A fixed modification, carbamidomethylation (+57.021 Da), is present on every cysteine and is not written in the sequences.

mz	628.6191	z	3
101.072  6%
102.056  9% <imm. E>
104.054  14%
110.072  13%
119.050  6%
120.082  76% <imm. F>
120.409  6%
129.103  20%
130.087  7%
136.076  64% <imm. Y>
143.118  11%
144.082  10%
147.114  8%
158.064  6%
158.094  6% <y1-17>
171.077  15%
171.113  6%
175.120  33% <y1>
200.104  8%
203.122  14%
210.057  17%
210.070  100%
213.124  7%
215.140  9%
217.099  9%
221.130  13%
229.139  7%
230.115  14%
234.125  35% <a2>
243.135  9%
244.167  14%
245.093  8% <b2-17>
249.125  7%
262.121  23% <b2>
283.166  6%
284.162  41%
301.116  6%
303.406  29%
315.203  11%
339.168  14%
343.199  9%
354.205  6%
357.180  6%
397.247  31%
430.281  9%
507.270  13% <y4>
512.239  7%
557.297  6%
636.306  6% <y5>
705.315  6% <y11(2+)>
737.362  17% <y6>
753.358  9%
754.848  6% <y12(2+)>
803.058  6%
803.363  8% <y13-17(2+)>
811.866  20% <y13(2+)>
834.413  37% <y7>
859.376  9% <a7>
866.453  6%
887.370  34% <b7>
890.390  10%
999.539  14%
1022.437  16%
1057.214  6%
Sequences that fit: {"NFNVEFNYPTENAFR with a sodium ion in place of a proton (+21.982 Da); the site is not settled": "fairly high"}
Protein: Probable cytochrome P450 12a4, mitochondrial (Cyp12a4, Q9VE00)
Taxon: Drosophila melanogaster
Neutral mass: 1882.835 Da

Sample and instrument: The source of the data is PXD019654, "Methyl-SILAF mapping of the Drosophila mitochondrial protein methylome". Organism of origin: Drosophila melanogaster. Proteins were subjected to digestion with trypsin. Precursors were fragmented using HCD.